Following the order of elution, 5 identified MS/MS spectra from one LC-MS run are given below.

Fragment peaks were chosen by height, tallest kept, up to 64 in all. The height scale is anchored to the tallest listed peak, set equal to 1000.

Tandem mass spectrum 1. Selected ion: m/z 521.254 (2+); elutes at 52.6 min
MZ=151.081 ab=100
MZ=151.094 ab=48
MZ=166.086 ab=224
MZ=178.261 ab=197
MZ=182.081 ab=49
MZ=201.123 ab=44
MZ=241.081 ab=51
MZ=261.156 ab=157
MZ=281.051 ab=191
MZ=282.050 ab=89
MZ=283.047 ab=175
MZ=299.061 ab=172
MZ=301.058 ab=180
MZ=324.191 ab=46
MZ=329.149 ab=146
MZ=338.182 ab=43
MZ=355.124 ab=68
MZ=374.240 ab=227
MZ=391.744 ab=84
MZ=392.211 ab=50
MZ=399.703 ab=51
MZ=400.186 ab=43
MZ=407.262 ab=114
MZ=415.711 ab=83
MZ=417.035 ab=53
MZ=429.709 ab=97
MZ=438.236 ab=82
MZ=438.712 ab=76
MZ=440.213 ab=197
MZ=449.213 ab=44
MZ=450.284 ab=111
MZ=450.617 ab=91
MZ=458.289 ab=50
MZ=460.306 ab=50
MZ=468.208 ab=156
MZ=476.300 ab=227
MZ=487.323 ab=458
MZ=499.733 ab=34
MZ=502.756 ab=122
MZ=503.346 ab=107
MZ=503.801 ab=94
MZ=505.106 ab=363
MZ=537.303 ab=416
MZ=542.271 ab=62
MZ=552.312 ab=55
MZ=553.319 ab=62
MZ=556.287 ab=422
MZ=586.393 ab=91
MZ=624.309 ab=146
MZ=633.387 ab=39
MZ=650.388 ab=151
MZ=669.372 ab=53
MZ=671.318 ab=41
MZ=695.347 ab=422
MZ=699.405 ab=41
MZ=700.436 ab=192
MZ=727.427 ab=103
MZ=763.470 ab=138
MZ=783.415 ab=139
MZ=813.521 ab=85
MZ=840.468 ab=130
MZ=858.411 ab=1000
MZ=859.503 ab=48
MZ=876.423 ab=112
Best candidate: EEGGIRAYF
Certainty: 0.99
Order not shown by the fragments: none
Assigned peaks:
MZ=151.081 ab=100 id=?
MZ=151.094 ab=48 id=?
MZ=166.086 ab=224 id=y1
MZ=178.261 ab=197 id=?
MZ=182.081 ab=49 id=?
MZ=201.123 ab=44 id=?
MZ=241.081 ab=51 id=b2-H2O
MZ=261.156 ab=157 id=?
MZ=281.051 ab=191 id=?
MZ=282.050 ab=89 id=?
MZ=283.047 ab=175 id=?
MZ=299.061 ab=172 id=?
MZ=301.058 ab=180 id=?
MZ=324.191 ab=46 id=?
MZ=329.149 ab=146 id=y2
MZ=338.182 ab=43 id=?
MZ=355.124 ab=68 id=b4-H2O
MZ=374.240 ab=227 id=?
MZ=391.744 ab=84 id=?
MZ=392.211 ab=50 id=y7++
MZ=399.703 ab=51 id=?
MZ=400.186 ab=43 id=y3
MZ=407.262 ab=114 id=?
MZ=415.711 ab=83 id=?
MZ=417.035 ab=53 id=?
MZ=429.709 ab=97 id=b8-H2O++
MZ=438.236 ab=82 id=?
MZ=438.712 ab=76 id=b8++
MZ=440.213 ab=197 id=?
MZ=449.213 ab=44 id=?
MZ=450.284 ab=111 id=?
MZ=450.617 ab=91 id=?
MZ=458.289 ab=50 id=?
MZ=460.306 ab=50 id=?
MZ=468.208 ab=156 id=b5-H2O
MZ=476.300 ab=227 id=?
MZ=487.323 ab=458 id=?
MZ=499.733 ab=34 id=?
MZ=502.756 ab=122 id=?
MZ=503.346 ab=107 id=?
MZ=503.801 ab=94 id=?
MZ=505.106 ab=363 id=?
MZ=537.303 ab=416 id=?
MZ=542.271 ab=62 id=?
MZ=552.312 ab=55 id=?
MZ=553.319 ab=62 id=?
MZ=556.287 ab=422 id=y4
MZ=586.393 ab=91 id=?
MZ=624.309 ab=146 id=b6-H2O
MZ=633.387 ab=39 id=?
MZ=650.388 ab=151 id=?
MZ=669.372 ab=53 id=y5
MZ=671.318 ab=41 id=?
MZ=695.347 ab=422 id=b7-H2O
MZ=699.405 ab=41 id=?
MZ=700.436 ab=192 id=?
MZ=727.427 ab=103 id=?
MZ=763.470 ab=138 id=?
MZ=783.415 ab=139 id=y7
MZ=813.521 ab=85 id=?
MZ=840.468 ab=130 id=?
MZ=858.411 ab=1000 id=b8-H2O
MZ=859.503 ab=48 id=?
MZ=876.423 ab=112 id=b8

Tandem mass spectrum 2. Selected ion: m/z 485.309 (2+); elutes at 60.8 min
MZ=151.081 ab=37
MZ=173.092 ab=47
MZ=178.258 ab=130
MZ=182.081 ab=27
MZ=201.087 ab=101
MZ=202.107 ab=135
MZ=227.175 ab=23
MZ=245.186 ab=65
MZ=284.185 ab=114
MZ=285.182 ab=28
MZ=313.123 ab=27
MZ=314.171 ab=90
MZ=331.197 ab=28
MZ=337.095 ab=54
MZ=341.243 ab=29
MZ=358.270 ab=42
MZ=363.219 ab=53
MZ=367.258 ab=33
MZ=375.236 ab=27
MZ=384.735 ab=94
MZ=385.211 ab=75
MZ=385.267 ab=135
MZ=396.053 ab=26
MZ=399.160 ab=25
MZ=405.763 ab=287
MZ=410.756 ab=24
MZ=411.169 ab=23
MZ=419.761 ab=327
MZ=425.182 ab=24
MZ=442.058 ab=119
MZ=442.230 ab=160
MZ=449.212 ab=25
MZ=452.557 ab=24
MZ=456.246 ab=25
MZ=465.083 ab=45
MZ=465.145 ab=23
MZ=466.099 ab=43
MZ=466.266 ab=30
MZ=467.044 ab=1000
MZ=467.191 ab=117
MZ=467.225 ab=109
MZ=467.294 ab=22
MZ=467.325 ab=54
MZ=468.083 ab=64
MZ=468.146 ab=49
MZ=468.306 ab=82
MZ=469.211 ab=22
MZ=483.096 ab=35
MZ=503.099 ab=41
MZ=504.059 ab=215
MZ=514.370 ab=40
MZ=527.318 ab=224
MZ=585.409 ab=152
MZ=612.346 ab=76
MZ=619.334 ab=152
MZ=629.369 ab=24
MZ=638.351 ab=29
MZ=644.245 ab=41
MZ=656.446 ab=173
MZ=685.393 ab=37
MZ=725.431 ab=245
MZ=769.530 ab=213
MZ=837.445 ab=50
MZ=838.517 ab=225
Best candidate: AELAARILL
Certainty: 0.99
Order not shown by the fragments: A1-E2
Assigned peaks:
MZ=151.081 ab=37 id=?
MZ=173.092 ab=47 id=a2
MZ=178.258 ab=130 id=?
MZ=182.081 ab=27 id=?
MZ=201.087 ab=101 id=b2
MZ=202.107 ab=135 id=?
MZ=227.175 ab=23 id=y2-H2O
MZ=245.186 ab=65 id=y2
MZ=284.185 ab=114 id=?
MZ=285.182 ab=28 id=?
MZ=313.123 ab=27 id=?
MZ=314.171 ab=90 id=b3
MZ=331.197 ab=28 id=?
MZ=337.095 ab=54 id=?
MZ=341.243 ab=29 id=?
MZ=358.270 ab=42 id=y3
MZ=363.219 ab=53 id=b7++
MZ=367.258 ab=33 id=?
MZ=375.236 ab=27 id=?
MZ=384.735 ab=94 id=?
MZ=385.211 ab=75 id=b4
MZ=385.267 ab=135 id=y7++
MZ=396.053 ab=26 id=?
MZ=399.160 ab=25 id=?
MZ=405.763 ab=287 id=?
MZ=410.756 ab=24 id=b8-H2O++
MZ=411.169 ab=23 id=?
MZ=419.761 ab=327 id=b8++
MZ=425.182 ab=24 id=?
MZ=442.058 ab=119 id=?
MZ=442.230 ab=160 id=?
MZ=449.212 ab=25 id=?
MZ=452.557 ab=24 id=?
MZ=456.246 ab=25 id=b5
MZ=465.083 ab=45 id=?
MZ=465.145 ab=23 id=?
MZ=466.099 ab=43 id=?
MZ=466.266 ab=30 id=?
MZ=467.044 ab=1000 id=?
MZ=467.191 ab=117 id=?
MZ=467.225 ab=109 id=?
MZ=467.294 ab=22 id=?
MZ=467.325 ab=54 id=?
MZ=468.083 ab=64 id=?
MZ=468.146 ab=49 id=?
MZ=468.306 ab=82 id=?
MZ=469.211 ab=22 id=?
MZ=483.096 ab=35 id=?
MZ=503.099 ab=41 id=?
MZ=504.059 ab=215 id=?
MZ=514.370 ab=40 id=y4
MZ=527.318 ab=224 id=?
MZ=585.409 ab=152 id=y5
MZ=612.346 ab=76 id=b6
MZ=619.334 ab=152 id=?
MZ=629.369 ab=24 id=?
MZ=638.351 ab=29 id=?
MZ=644.245 ab=41 id=?
MZ=656.446 ab=173 id=y6
MZ=685.393 ab=37 id=?
MZ=725.431 ab=245 id=b7
MZ=769.530 ab=213 id=y7
MZ=837.445 ab=50 id=?
MZ=838.517 ab=225 id=b8
Probable second peptide in the scan: AEQLPVAQI [z=2] - 331.197 is y3 | 442.230 is b4 | 527.318 is y5 | 638.351 is b6 | 837.445 is b8

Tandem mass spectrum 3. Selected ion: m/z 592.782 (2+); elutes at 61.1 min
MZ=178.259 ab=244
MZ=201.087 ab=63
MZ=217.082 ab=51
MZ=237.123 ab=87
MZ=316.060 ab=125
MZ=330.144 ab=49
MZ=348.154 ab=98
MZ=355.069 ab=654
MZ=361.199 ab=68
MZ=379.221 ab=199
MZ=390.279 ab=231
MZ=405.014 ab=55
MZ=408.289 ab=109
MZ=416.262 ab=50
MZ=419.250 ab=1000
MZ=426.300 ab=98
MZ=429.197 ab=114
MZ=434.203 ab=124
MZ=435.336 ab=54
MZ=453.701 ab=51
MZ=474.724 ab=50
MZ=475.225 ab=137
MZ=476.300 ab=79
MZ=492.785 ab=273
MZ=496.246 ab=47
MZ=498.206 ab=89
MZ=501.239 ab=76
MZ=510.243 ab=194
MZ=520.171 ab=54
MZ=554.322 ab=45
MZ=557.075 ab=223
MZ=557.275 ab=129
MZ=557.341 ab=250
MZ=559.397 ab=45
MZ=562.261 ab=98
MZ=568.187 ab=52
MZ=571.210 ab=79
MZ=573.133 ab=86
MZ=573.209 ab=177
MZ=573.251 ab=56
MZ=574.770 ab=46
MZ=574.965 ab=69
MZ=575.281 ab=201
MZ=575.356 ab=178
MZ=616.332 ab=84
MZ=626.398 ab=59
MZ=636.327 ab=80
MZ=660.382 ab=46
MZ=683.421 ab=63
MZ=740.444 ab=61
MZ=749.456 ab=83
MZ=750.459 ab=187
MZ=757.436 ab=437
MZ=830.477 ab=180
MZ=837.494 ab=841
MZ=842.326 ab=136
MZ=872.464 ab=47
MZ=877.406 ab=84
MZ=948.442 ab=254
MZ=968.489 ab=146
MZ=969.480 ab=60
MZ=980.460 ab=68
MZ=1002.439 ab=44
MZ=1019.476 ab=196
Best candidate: SEFDERIAAF
Certainty: 0.90
Order not shown by the fragments: S1-E2, F3-I7
Assigned peaks:
MZ=178.259 ab=244 id=?
MZ=201.087 ab=63 id=?
MZ=217.082 ab=51 id=b2
MZ=237.123 ab=87 id=y2
MZ=316.060 ab=125 id=?
MZ=330.144 ab=49 id=?
MZ=348.154 ab=98 id=?
MZ=355.069 ab=654 id=?
MZ=361.199 ab=68 id=?
MZ=379.221 ab=199 id=?
MZ=390.279 ab=231 id=?
MZ=405.014 ab=55 id=?
MZ=408.289 ab=109 id=?
MZ=416.262 ab=50 id=?
MZ=419.250 ab=1000 id=?
MZ=426.300 ab=98 id=?
MZ=429.197 ab=114 id=?
MZ=434.203 ab=124 id=?
MZ=435.336 ab=54 id=?
MZ=453.701 ab=51 id=?
MZ=474.724 ab=50 id=b8++
MZ=475.225 ab=137 id=?
MZ=476.300 ab=79 id=?
MZ=492.785 ab=273 id=?
MZ=496.246 ab=47 id=?
MZ=498.206 ab=89 id=?
MZ=501.239 ab=76 id=b9-H2O++
MZ=510.243 ab=194 id=b9++
MZ=520.171 ab=54 id=?
MZ=554.322 ab=45 id=?
MZ=557.075 ab=223 id=?
MZ=557.275 ab=129 id=?
MZ=557.341 ab=250 id=?
MZ=559.397 ab=45 id=?
MZ=562.261 ab=98 id=?
MZ=568.187 ab=52 id=?
MZ=571.210 ab=79 id=?
MZ=573.133 ab=86 id=?
MZ=573.209 ab=177 id=?
MZ=573.251 ab=56 id=?
MZ=574.770 ab=46 id=?
MZ=574.965 ab=69 id=?
MZ=575.281 ab=201 id=?
MZ=575.356 ab=178 id=?
MZ=616.332 ab=84 id=?
MZ=626.398 ab=59 id=?
MZ=636.327 ab=80 id=?
MZ=660.382 ab=46 id=?
MZ=683.421 ab=63 id=?
MZ=740.444 ab=61 id=?
MZ=749.456 ab=83 id=?
MZ=750.459 ab=187 id=?
MZ=757.436 ab=437 id=?
MZ=830.477 ab=180 id=?
MZ=837.494 ab=841 id=?
MZ=842.326 ab=136 id=?
MZ=872.464 ab=47 id=?
MZ=877.406 ab=84 id=b7
MZ=948.442 ab=254 id=b8
MZ=968.489 ab=146 id=y8
MZ=969.480 ab=60 id=?
MZ=980.460 ab=68 id=?
MZ=1002.439 ab=44 id=?
MZ=1019.476 ab=196 id=b9

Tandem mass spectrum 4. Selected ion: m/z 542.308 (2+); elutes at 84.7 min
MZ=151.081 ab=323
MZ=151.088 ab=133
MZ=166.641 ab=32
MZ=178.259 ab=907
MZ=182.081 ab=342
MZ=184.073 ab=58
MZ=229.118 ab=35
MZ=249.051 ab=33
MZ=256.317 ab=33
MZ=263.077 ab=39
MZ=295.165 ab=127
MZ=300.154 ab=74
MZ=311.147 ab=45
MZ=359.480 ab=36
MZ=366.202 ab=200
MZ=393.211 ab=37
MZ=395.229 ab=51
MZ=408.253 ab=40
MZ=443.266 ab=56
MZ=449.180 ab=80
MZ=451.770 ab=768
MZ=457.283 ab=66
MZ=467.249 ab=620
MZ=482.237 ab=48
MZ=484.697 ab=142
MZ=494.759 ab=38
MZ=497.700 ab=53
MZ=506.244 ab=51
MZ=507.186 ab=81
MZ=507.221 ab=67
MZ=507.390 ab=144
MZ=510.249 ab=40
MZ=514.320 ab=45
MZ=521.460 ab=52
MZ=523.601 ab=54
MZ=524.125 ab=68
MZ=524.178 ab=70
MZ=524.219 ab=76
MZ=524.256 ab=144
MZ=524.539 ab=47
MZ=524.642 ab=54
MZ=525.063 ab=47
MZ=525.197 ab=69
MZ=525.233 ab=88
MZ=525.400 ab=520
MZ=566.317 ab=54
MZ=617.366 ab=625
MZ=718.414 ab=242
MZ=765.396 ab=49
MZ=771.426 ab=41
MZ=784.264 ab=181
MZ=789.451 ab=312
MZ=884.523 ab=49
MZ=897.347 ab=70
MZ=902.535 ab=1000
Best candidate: QYLLVTALY
Certainty: 0.99
Order not shown by the fragments: Q1-L4
Assigned peaks:
MZ=151.081 ab=323 id=?
MZ=151.088 ab=133 id=?
MZ=166.641 ab=32 id=?
MZ=178.259 ab=907 id=?
MZ=182.081 ab=342 id=y1
MZ=184.073 ab=58 id=?
MZ=229.118 ab=35 id=?
MZ=249.051 ab=33 id=?
MZ=256.317 ab=33 id=?
MZ=263.077 ab=39 id=?
MZ=295.165 ab=127 id=y2
MZ=300.154 ab=74 id=?
MZ=311.147 ab=45 id=?
MZ=359.480 ab=36 id=?
MZ=366.202 ab=200 id=y3
MZ=393.211 ab=37 id=?
MZ=395.229 ab=51 id=?
MZ=408.253 ab=40 id=?
MZ=443.266 ab=56 id=?
MZ=449.180 ab=80 id=?
MZ=451.770 ab=768 id=?
MZ=457.283 ab=66 id=?
MZ=467.249 ab=620 id=y4
MZ=482.237 ab=48 id=?
MZ=484.697 ab=142 id=?
MZ=494.759 ab=38 id=?
MZ=497.700 ab=53 id=?
MZ=506.244 ab=51 id=?
MZ=507.186 ab=81 id=?
MZ=507.221 ab=67 id=?
MZ=507.390 ab=144 id=?
MZ=510.249 ab=40 id=?
MZ=514.320 ab=45 id=?
MZ=521.460 ab=52 id=?
MZ=523.601 ab=54 id=?
MZ=524.125 ab=68 id=?
MZ=524.178 ab=70 id=?
MZ=524.219 ab=76 id=?
MZ=524.256 ab=144 id=?
MZ=524.539 ab=47 id=?
MZ=524.642 ab=54 id=?
MZ=525.063 ab=47 id=?
MZ=525.197 ab=69 id=?
MZ=525.233 ab=88 id=?
MZ=525.400 ab=520 id=?
MZ=566.317 ab=54 id=y5
MZ=617.366 ab=625 id=b5
MZ=718.414 ab=242 id=b6
MZ=765.396 ab=49 id=?
MZ=771.426 ab=41 id=?
MZ=784.264 ab=181 id=?
MZ=789.451 ab=312 id=b7
MZ=884.523 ab=49 id=b8-H2O
MZ=897.347 ab=70 id=?
MZ=902.535 ab=1000 id=b8

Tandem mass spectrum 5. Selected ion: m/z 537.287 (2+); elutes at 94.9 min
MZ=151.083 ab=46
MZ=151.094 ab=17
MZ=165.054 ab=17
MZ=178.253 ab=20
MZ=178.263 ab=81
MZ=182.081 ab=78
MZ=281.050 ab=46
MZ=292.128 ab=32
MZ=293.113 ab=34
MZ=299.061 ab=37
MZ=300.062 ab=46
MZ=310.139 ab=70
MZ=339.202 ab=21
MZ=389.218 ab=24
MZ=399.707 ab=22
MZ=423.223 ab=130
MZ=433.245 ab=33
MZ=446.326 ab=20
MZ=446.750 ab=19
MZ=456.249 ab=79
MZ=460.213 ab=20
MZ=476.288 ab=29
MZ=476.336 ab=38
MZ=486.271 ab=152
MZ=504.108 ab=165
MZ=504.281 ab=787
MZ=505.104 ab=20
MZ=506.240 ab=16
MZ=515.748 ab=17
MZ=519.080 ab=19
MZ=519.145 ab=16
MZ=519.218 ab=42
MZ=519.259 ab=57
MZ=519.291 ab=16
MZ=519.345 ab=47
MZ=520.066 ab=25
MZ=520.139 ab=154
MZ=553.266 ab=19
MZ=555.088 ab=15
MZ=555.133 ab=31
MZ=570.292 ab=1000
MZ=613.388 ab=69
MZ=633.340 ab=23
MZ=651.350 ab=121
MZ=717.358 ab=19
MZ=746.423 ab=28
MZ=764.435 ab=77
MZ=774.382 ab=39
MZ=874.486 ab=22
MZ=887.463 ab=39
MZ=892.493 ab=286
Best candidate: SVLGFFIQY
Certainty: 0.99
Order not shown by the fragments: S1-V2
Assigned peaks:
MZ=151.083 ab=46 id=?
MZ=151.094 ab=17 id=?
MZ=165.054 ab=17 id=?
MZ=178.253 ab=20 id=?
MZ=178.263 ab=81 id=?
MZ=182.081 ab=78 id=y1
MZ=281.050 ab=46 id=?
MZ=292.128 ab=32 id=y2-H2O
MZ=293.113 ab=34 id=y2-NH3
MZ=299.061 ab=37 id=?
MZ=300.062 ab=46 id=?
MZ=310.139 ab=70 id=y2
MZ=339.202 ab=21 id=b4-H2O
MZ=389.218 ab=24 id=internal-FIQ
MZ=399.707 ab=22 id=?
MZ=423.223 ab=130 id=y3
MZ=433.245 ab=33 id=?
MZ=446.326 ab=20 id=?
MZ=446.750 ab=19 id=?
MZ=456.249 ab=79 id=?
MZ=460.213 ab=20 id=?
MZ=476.288 ab=29 id=a5
MZ=476.336 ab=38 id=?
MZ=486.271 ab=152 id=b5-H2O
MZ=504.108 ab=165 id=?
MZ=504.281 ab=787 id=b5
MZ=505.104 ab=20 id=?
MZ=506.240 ab=16 id=?
MZ=515.748 ab=17 id=?
MZ=519.080 ab=19 id=?
MZ=519.145 ab=16 id=?
MZ=519.218 ab=42 id=?
MZ=519.259 ab=57 id=?
MZ=519.291 ab=16 id=?
MZ=519.345 ab=47 id=?
MZ=520.066 ab=25 id=?
MZ=520.139 ab=154 id=?
MZ=553.266 ab=19 id=y4-NH3
MZ=555.088 ab=15 id=?
MZ=555.133 ab=31 id=?
MZ=570.292 ab=1000 id=y4
MZ=613.388 ab=69 id=?
MZ=633.340 ab=23 id=b6-H2O
MZ=651.350 ab=121 id=b6
MZ=717.358 ab=19 id=y5
MZ=746.423 ab=28 id=b7-H2O
MZ=764.435 ab=77 id=b7
MZ=774.382 ab=39 id=y6
MZ=874.486 ab=22 id=b8-H2O
MZ=887.463 ab=39 id=y7
MZ=892.493 ab=286 id=b8

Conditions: The sample was obtained from Homo sapiens. Conditions of this sample: material: brain tumor tissue; clinical group: medulloblastoma; extract: HLA class I immunoprecipitation (W6/32). No protease was used to prepare these peptides. These are CID spectra acquired on Orbitrap Fusion Lumos.